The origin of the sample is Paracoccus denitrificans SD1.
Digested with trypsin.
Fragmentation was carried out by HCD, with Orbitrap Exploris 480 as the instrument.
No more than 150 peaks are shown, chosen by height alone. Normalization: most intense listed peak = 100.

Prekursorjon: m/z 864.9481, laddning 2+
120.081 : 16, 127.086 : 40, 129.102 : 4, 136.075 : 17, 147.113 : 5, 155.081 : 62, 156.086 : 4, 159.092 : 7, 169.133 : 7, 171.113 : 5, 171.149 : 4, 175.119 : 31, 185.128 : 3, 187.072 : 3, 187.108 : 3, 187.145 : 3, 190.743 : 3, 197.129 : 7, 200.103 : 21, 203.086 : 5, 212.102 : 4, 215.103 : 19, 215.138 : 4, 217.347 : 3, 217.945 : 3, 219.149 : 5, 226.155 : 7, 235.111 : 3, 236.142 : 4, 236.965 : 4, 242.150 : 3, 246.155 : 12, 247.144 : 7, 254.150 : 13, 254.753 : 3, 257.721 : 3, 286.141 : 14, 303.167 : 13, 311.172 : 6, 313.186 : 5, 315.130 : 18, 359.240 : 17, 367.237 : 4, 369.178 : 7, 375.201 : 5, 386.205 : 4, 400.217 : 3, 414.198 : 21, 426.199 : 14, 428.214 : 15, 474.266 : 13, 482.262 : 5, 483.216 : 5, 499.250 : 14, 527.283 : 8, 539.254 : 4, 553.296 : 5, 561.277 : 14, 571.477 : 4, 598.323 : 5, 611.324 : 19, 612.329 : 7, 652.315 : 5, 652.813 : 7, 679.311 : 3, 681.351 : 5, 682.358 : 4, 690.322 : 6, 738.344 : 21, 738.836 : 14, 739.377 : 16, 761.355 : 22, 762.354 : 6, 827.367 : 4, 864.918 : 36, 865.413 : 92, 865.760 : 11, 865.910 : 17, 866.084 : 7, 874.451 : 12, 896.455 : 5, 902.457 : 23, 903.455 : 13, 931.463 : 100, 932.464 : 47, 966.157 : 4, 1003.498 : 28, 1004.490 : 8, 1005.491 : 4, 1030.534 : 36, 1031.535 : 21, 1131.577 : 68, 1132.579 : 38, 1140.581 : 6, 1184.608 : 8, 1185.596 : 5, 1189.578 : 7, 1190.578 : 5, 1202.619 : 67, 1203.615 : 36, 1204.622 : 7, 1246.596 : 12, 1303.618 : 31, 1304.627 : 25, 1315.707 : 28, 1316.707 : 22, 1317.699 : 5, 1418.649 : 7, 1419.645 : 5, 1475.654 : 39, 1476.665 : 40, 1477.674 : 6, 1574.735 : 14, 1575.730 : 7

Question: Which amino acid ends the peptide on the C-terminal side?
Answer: R, that is, arginine.

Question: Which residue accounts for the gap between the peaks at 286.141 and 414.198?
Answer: Gap 128.057: glutamine (Q), residue mass 128.059.

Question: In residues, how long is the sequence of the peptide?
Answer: 16 residues.

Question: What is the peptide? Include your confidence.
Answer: VDAQLATVGLAEWAER
Est. probability: 99%

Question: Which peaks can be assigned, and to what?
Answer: 159.092 immonium W, 175.119 y1+, 187.108 a2+, 215.103 b2+, 242.150 GLA internal, 286.141 b3+, 313.186 AQL internal, 315.130 DAQ internal, 375.201 y3+, 386.205 a4+, 414.198 b4+, 428.214 DAQL internal, 527.283 b5+, 561.277 y4+, 598.323 b6+, 681.351 b7-H2O+, 682.358 b7-H2O+ iso1, 690.322 y5+, 761.355 y6+, 762.354 y6+ iso1, 874.451 y7+, 931.463 y8+, 932.464 y8+ iso1, 1030.534 y9+, 1031.535 y9+ iso1, 1131.577 y10+, 1132.579 y10+ iso1, 1184.608 y11-H2O+, 1185.596 y11-NH3+, 1202.619 y11+, 1203.615 y11+ iso1, 1204.622 y11+ iso2, 1315.707 y12+, 1316.707 y12+ iso1, 1317.699 y12+ iso2

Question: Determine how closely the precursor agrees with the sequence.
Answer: Calculated m/z: 864.9494; error: -1.5 ppm.

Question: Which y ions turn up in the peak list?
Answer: y1, y3, y4, y5, y6, y7, y8, y9, y10, y11 and y12.